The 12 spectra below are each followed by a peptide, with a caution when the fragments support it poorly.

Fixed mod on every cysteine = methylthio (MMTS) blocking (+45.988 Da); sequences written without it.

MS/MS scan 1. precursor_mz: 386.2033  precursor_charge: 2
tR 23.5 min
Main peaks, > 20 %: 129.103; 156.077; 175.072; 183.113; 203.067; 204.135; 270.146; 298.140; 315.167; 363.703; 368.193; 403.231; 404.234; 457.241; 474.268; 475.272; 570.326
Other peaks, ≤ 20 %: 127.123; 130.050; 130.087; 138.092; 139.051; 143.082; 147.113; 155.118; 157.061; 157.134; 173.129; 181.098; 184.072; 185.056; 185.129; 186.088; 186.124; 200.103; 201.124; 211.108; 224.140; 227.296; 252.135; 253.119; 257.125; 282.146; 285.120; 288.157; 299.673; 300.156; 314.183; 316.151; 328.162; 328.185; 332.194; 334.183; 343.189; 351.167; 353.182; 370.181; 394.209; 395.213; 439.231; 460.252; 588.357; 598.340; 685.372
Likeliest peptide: DS[Dehydrated]LAAQGK (40%); alternatively D[Dehydrated]SLAAQGK (35%)
Peaks accounted for (first sequence): y(1)-H2O (129.103) | y(1)-NH3 (130.087) | internal AA (143.082) | y(1) (147.113) | internal S[Dehydrated]L-CO (155.118) | a(2) (157.061) | internal LA-CO (157.134) | internal S[Dehydrated]L (183.113) | b(2) (185.056) | internal LA (185.129) | internal QG (186.088) | y(2)-H2O (186.124) | internal AQ (200.103) | y(2) (204.135) | internal AQG (257.125) | a(3) (270.146) | b(3) (298.140) | y(3)-H2O (314.183) | y(3)-NH3 (315.167) | internal AAQG (328.162) | y(3) (332.194) | b(4)-H2O (351.167) | y(4) (403.231) | y(5)-NH3 (457.241) | y(5) (474.268) | y(6)-NH3 (570.326)

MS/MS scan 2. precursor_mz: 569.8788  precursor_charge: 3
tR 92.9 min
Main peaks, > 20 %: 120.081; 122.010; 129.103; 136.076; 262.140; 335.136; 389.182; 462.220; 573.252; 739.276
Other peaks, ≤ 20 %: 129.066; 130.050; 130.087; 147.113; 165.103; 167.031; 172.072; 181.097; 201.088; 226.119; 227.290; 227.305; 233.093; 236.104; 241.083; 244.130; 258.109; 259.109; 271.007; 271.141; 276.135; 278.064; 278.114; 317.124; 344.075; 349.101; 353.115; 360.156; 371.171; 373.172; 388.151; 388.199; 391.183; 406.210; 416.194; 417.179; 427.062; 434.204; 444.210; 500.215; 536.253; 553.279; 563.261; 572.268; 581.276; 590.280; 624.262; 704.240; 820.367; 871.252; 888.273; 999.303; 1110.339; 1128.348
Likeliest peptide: no confident match

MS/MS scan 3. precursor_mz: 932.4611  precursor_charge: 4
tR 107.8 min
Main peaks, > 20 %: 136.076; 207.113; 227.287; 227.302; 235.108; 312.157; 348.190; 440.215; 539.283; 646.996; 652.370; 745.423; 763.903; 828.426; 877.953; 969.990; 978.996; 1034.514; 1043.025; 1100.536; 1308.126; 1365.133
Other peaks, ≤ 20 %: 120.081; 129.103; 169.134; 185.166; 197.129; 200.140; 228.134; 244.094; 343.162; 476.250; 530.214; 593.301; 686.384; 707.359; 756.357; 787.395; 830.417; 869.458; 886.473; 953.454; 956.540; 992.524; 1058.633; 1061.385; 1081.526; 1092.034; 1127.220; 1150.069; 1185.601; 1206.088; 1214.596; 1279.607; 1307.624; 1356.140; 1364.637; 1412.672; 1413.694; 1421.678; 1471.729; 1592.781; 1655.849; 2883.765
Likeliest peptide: AYIPVDQVINGEEVDQW[Oxidation]VEILDNDRNPIQGGSK (90%)
Peaks accounted for: y(1)-H2O (129.103) | Y immonium (136.076) | internal PV-CO (169.134) | internal PV (197.129) | internal QV-CO (200.140) | a(2) (207.113) | internal QV (228.134) | b(2) (235.108) | internal DQ (244.094) | internal PVD (312.157) | internal VDQ (343.162) | b(3) (348.190) | internal PVDQ (440.215) | y(5) (476.250) | internal PVDQV (539.283) | y(11)^2 (593.301) | internal PVDQVI (652.370) | y(7) (686.384) | y(13)^2 (707.359) | y(14)^2 (763.903) | b(7) (787.395) | y(15)^2 (828.426) | b(8)-NH3 (869.458) | y(16)^2 (877.953) | b(8) (886.473) | y(9) (956.540) | y(17)-H2O^2 (969.990) | y(17)^2 (978.996) | y(18)-NH3^2 (1034.514) | y(18)^2 (1043.025) | y(19)-NH3^2 (1092.034) | y(19)^2 (1100.536) | y(30)^3 (1127.220) | y(20)^2 (1150.069) | y(11) (1185.601) | y(21)-NH3^2 (1206.088) | y(21)^2 (1214.596) | y(23)^2 (1307.624) | y(23)^2 isotope (1308.126) | y(24)-NH3^2 (1356.140) | y(24)^2 (1364.637) | y(24)^2 isotope (1365.133) | y(25)-NH3^2 (1412.672) | y(13) (1413.694) | y(15) (1655.849)

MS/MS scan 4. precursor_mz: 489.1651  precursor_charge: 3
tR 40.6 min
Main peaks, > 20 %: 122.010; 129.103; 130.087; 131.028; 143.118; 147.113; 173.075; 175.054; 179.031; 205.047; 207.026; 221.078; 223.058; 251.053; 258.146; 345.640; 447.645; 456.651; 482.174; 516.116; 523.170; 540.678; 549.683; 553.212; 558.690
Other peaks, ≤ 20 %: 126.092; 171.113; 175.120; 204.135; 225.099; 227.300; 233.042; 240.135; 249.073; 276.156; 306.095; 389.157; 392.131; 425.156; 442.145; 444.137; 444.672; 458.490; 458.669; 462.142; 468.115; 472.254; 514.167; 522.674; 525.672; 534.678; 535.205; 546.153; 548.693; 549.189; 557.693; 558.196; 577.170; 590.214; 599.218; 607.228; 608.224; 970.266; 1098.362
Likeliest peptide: TCVADESHAGCEK plus an aluminium ion in place of three protons (+23.958 Da), site not determined (90%)
Peaks accounted for: y(1)-H2O (129.103) | y(1)-NH3 (130.087) | internal VA-CO (143.118) | y(1) (147.113) | internal VA (171.113) | internal GC-CO (179.031) | internal GC (207.026) | internal CV-CO (221.078) | a(2) (223.058) | internal SH (225.099) | b(2)-H2O (233.042) | internal CV (249.073) | b(2) (251.053) | y(2)-H2O (258.146) | y(2) (276.156) | y(6)^2 (345.640) | y(7)^2 (389.157) | y(3) (425.156) | y(8)-H2O^2 (444.672) | y(4) (482.174) | y(9)-H2O^2 (514.167) | y(9)^2 (523.170) | y(5)-H2O (535.205) | y(10)-H2O^2 (549.683) | y(5) (553.212) | y(10)^2 (558.690) | y(11)-H2O^2 (599.218) | y(11)^2 (608.224) | y(10)-H2O (1098.362)

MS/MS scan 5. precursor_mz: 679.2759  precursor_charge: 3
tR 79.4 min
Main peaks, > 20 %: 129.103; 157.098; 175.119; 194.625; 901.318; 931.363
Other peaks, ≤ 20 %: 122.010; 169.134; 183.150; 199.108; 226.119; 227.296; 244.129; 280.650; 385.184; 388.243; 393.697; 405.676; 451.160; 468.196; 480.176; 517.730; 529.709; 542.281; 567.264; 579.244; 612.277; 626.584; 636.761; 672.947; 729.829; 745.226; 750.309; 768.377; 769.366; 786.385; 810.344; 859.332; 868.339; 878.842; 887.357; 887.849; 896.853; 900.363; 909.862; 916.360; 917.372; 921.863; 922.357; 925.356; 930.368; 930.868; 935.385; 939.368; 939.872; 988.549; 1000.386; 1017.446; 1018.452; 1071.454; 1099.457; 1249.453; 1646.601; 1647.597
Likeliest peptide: GVSGSCNIDVVCPEGDGRR + an aluminium ion in place of three protons (+23.958 Da) (site open) (90%)
Peaks accounted for: a(2) (129.103) | b(2) (157.098) | y(1) (175.119) | y(3)^2 (194.625) | b(3)-H2O (226.119) | b(3) (244.129) | y(5)^2 (280.650) | y(7)-NH3^2 (385.184) | y(3) (388.243) | y(7)^2 (393.697) | y(8)^2 (468.196) | y(9)^2 (517.730) | y(5)-H2O (542.281) | y(10)^2 (567.264) | internal PEGDGR (612.277) | y(11)^2 (636.761) | y(7)-H2O (768.377) | y(7)-NH3 (769.366) | y(7) (786.385) | y(15)-H2O^2 (859.332) | y(15)^2 (868.339) | y(16)-H2O^2 (887.849) | y(16)^2 (896.853) | y(8)-H2O (917.372) | y(8) (935.385)

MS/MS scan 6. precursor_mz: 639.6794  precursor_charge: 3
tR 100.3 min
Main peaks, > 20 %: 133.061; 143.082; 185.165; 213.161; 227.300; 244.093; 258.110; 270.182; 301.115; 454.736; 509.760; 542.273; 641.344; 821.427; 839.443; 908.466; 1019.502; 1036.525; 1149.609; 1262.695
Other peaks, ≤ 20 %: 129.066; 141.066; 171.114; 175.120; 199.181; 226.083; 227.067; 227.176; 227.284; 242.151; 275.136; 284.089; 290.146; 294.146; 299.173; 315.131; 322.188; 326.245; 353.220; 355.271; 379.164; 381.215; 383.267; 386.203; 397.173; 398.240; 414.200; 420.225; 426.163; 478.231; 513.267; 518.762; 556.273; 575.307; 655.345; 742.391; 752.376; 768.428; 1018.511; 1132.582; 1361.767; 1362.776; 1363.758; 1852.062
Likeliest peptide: AADQGLVILQS[Dehydrated]PTVGYFR (90%)
Peaks accounted for: b(2) (143.082) | internal GL (171.114) | y(1) (175.120) | internal LV-CO (185.165) | internal IL-CO (199.181) | internal LV (213.161) | internal IL (227.176) | internal LQ (242.151) | internal DQ (244.093) | b(3) (258.110) | internal GLV (270.182) | internal QGL (299.173) | internal DQG (301.115) | internal ADQ (315.131) | y(2) (322.188) | internal LVI (326.245) | internal GLVI (383.267) | internal QGLV (398.240) | internal DQGL (414.200) | y(7)^2 (420.225) | b(5)-NH3 (426.163) | y(8)^2 (454.736) | y(9)-H2O^2 (509.760) | y(9)^2 (518.762) | y(4) (542.273) | b(6) (556.273) | y(10)^2 (575.307) | y(5) (641.344) | b(7) (655.345) | y(6) (742.391) | b(8) (768.428) | y(7)-H2O (821.427) | y(7) (839.443) | y(8) (908.466) | y(9)-H2O (1018.511) | y(9)-NH3 (1019.502) | y(9) (1036.525) | y(10)-NH3 (1132.582) | y(10) (1149.609) | y(11) (1262.695) | y(12) (1361.767) | y(12) isotope (1362.776)

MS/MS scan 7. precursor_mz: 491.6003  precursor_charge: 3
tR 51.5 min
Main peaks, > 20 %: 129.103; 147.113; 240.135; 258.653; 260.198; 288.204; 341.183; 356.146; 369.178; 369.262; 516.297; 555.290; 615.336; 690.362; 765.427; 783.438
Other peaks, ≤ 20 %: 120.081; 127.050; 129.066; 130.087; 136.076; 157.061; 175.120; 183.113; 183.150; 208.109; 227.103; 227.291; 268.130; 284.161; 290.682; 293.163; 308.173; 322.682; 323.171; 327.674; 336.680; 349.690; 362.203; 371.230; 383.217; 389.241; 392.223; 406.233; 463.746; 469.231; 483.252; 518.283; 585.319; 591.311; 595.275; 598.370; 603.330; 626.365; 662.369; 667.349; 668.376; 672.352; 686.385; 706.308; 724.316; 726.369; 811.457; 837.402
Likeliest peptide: RVIM[Oxidation]SSPLST[Dehydrated]DLR (40%); alternatively RVIM[Oxidation]SSPLS[Dehydrated]TDLR (25%); alternatively RVIM[Oxidation]SSPLSTD[Dehydrated]LR (20%)
Peaks accounted for (first sequence): b(2)-NH3^2 (120.081) | y(1) (175.120) | b(4)^2 (258.653) | internal LST[Dehydrated] (284.161) | y(2) (288.204) | b(5)-H2O^2 (293.163) | b(6)-H2O^2 (336.680) | b(3) (369.262) | y(7)-H2O^2 (383.217) | y(7)^2 (392.223) | b(4) (516.297) | y(5)-H2O (555.290) | b(5)-H2O (585.319) | b(5) (603.330) | b(6)-CH4SO (626.365) | a(6) (662.369) | y(6)-H2O (668.376) | b(6)-H2O (672.352) | y(6) (686.385) | b(6) (690.362) | y(7)-H2O (765.427) | y(7) (783.438)

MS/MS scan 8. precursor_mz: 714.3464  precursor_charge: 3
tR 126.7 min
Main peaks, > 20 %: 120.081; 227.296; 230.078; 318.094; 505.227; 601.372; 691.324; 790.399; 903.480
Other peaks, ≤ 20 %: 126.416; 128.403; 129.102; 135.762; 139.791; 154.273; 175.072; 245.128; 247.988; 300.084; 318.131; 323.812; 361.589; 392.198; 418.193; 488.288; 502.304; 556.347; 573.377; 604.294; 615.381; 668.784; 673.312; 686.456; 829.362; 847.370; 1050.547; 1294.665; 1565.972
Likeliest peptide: DSDLTTDVPFFLVSVSS[Dehydrated]DSK (15%); alternatively DSDLTTDVPFFLVSVSSDS[Dehydrated]K (15%); alternatively DSDLTTDVPFFLVSVSSD[Dehydrated]SK (10%)
Peaks accounted for (first sequence): F immonium (120.081) | y(1)-H2O (129.102) | a(2) (175.072) | internal PF (245.128) | b(3)-H2O (300.084) | b(3) (318.094) | internal TTD (318.131) | internal PFF (392.198) | y(4) (418.193) | y(5) (505.227) | y(6) (604.294) | y(7)-H2O (673.312) | y(7) (691.324) | y(8) (790.399) | b(8)-H2O (829.362) | b(8) (847.370) | y(9) (903.480) | y(10) (1050.547) | y(12) (1294.665)

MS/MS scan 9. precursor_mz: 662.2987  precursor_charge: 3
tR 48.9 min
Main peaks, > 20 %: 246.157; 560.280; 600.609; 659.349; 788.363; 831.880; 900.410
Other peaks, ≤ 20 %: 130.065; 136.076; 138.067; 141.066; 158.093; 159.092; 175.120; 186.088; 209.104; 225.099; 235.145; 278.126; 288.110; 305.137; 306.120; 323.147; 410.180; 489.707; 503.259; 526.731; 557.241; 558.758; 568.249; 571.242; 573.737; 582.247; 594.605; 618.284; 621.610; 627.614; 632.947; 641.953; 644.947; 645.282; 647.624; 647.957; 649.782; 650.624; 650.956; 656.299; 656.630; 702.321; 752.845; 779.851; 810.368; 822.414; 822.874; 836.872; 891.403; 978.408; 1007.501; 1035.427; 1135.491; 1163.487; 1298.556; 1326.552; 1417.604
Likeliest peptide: no confident match

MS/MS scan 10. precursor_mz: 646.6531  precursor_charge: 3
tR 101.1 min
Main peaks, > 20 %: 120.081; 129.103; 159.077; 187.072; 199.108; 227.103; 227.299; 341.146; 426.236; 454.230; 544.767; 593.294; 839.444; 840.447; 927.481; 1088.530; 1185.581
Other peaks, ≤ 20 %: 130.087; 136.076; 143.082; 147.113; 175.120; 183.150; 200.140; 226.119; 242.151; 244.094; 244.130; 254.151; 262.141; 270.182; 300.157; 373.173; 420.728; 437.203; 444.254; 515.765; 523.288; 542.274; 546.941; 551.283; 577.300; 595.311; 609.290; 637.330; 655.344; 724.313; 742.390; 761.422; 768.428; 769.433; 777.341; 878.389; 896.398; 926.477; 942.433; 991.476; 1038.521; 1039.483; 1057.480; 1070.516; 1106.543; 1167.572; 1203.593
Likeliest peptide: no confident match

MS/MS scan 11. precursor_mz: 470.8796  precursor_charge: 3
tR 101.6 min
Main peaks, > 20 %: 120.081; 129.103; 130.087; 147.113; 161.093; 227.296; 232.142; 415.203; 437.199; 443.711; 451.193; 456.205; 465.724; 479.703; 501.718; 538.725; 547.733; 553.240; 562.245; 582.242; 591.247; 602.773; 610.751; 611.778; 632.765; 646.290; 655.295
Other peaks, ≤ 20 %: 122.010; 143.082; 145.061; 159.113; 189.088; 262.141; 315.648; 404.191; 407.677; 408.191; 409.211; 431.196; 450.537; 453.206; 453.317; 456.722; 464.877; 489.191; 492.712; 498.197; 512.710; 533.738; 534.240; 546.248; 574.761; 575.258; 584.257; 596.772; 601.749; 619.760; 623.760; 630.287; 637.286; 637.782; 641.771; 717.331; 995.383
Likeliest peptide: TSVVAFPFDFDK + a calcium ion in place of two protons (+37.947 Da) (site open) (90%)
Peaks accounted for: F immonium (120.081) | y(1)-H2O (129.103) | y(1)-NH3 (130.087) | y(1) (147.113) | a(2) (161.093) | b(2) (189.088) | y(2) (262.141) | y(10)^3 (408.191) | y(3) (409.211) | y(11)^3 (437.199) | precursor-H2O^3 (464.877) | y(8)^2 (512.710) | y(9)-H2O^2 (553.240) | y(9)^2 (562.245) | y(10)-H2O^2 (602.773) | y(10)^2 (611.778) | y(11)-H2O^2 (646.290) | y(11)^2 (655.295)

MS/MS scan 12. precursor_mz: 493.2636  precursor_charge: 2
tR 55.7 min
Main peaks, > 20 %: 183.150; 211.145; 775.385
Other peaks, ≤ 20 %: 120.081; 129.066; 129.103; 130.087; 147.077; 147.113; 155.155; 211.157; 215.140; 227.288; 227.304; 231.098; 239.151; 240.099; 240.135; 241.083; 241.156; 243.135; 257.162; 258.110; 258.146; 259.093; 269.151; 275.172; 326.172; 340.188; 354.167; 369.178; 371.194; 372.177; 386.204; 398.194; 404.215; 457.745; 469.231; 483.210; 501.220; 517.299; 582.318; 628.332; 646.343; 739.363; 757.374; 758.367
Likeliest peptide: [Delta:H(2)C(2)]-ALEEIEQK (80%)
Peaks accounted for: y(1)-H2O (129.103) | y(1)-NH3 (130.087) | y(1) (147.113) | a(2) (183.150) | b(2) (211.145) | internal LE-CO (215.140) | internal EE-CO (231.098) | internal EQ-H2O (240.099) | internal EE-H2O (241.083) | internal LE (243.135) | y(2)-H2O (257.162) | internal EQ (258.110) | y(2)-NH3 (258.146) | internal EE (259.093) | y(2) (275.172) | b(3) (340.188) | internal LEE-H2O (354.167) | internal IEQ (371.194) | internal LEE (372.177) | y(3)-H2O (386.204) | y(3) (404.215) | b(4) (469.231) | internal EEIE (501.220) | y(4) (517.299) | b(5) (582.318) | y(5)-H2O (628.332) | y(5) (646.343) | y(6)-H2O (757.374) | y(6) (775.385)

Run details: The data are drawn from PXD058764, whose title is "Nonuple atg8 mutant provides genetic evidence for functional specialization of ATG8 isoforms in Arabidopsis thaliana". Source species: Arabidopsis thaliana. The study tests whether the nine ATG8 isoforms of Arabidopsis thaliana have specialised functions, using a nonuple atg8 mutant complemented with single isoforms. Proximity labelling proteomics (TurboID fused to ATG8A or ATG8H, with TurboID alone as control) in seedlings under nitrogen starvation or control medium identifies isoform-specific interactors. Seedlings in ½ MS or nitrogen-free ½ MS overnight, 50 µM biotin 1 h; streptavidin pull-down, on-bead trypsin digestion; nanoLC C18 120 min gradient, Orbitrap Exploris 480 DDA with FAIMS (CV −45/−60/−75 V). The sample: strain: Col-0; material: seedlings, 7-day-old; extract: streptavidin pull-down of biotinylated proteins, on-bead trypsin digest. Protease: trypsin. Acquired on Orbitrap Exploris 480 with HCD.